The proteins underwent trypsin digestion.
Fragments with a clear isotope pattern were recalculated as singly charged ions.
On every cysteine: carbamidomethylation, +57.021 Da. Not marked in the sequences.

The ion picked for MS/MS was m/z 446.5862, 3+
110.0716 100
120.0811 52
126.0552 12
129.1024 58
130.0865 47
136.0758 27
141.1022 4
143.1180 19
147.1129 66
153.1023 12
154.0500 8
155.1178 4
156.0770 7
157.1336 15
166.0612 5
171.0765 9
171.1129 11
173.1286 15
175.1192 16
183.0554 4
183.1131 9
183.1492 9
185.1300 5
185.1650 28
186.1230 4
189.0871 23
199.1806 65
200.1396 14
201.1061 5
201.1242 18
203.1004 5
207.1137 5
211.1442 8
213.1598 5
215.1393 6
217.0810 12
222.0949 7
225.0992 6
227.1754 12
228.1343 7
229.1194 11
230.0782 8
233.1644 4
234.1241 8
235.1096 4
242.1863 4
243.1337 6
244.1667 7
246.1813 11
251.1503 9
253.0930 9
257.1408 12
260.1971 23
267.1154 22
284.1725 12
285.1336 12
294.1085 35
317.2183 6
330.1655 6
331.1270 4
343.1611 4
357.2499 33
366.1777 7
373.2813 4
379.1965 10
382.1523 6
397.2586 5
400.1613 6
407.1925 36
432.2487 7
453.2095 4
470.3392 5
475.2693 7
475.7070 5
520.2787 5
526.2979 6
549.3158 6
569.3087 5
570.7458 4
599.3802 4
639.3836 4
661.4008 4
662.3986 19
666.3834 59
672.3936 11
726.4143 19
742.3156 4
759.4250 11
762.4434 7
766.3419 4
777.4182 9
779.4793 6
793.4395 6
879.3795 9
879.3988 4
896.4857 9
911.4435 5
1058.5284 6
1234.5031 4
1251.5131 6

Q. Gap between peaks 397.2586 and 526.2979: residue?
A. A difference of 129.0393 is observed; it matches glutamate (E), residue mass 129.0426.

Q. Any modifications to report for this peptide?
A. Modifications to report: none.

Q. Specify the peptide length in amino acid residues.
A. It contains 12 residues.

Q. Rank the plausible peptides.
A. VALDNVSIELHK - 99%

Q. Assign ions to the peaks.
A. imm. H 110.0716, y1-H2O 129.1024, y1-NH3 130.0865, a2 143.1180, y1 147.1129, b2-H2O 153.1023, b2 171.1129, y2 284.1725, internal SIE 330.1655, internal LDN 343.1611, y3 397.2586, y4 526.2979, y5 639.3836, y6 726.4143